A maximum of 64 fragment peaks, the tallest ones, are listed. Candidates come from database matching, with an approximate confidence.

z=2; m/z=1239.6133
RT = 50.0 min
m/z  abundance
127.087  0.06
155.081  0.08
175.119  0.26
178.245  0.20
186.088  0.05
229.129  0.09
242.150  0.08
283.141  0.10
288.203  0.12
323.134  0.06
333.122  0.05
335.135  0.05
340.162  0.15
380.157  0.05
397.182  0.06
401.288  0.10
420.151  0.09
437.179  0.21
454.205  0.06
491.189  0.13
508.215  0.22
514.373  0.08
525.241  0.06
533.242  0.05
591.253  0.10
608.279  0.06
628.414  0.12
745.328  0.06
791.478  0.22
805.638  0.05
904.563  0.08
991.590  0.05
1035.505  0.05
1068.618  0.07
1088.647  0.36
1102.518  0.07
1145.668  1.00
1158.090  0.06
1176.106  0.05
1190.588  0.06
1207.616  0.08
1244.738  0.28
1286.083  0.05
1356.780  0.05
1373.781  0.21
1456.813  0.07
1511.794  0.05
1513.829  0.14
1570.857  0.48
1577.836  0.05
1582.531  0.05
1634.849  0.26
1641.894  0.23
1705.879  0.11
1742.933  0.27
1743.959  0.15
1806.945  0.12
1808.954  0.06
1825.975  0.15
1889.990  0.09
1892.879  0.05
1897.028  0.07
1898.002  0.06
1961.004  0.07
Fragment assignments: 175.119 is y1, 288.203 is y2, 401.288 is y3, 514.373 is y4, 628.414 is y5, 791.478 is y6, 904.563 is y7, 991.590 is y8, 1088.647 is y9, 1145.668 is y10, 1244.738 is y11, 1373.781 is y12, 1577.836 is y14, 1634.849 is y15, 1806.945 is y17, 155.081 is b2, 340.162 is b4, 454.205 is b5, 525.241 is b6, 1456.813 is y13-CH4SO, 1513.829 is y14-CH4SO, 1570.857 is y15-CH4SO, 1641.894 is y16-CH4SO, 1742.933 is y17-CH4SO, 1889.990 is y18-CH4SO, 323.134 is b4-NH3, 437.179 is b5-NH3, 508.215 is b6-NH3, 608.279 is b7-CH4SO, 127.087 is a2, 1207.616 is precursor-CH4SO²⁺, 186.088 is GQ internal, 283.141 is PGQ internal, 333.122 is NAM[Oxidation] internal, 397.182 is PGQN internal
Best candidate: GPGQNAM[Oxidation]TAGGM[Oxidation]EVGPSLYNLLLR - 99%
Mods: oxidation on M7 and oxidation on M12
Explained intensity: 73%
Cleavages seen: 19 of 23
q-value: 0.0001
Precursor neutral mass: 2477.212 Da
Residues whose order the peaks leave open: G1-P2, G3-Q4, T8-A9, G11-M12

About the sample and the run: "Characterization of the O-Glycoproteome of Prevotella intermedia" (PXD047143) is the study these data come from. Species of origin: Prevotella intermedia ATCC 25611 = DSM 20706. Sample conditions: strain: ATCC 25611. Protein cleavage by trypsin. The instrument in this experiment was Orbitrap Fusion Lumos.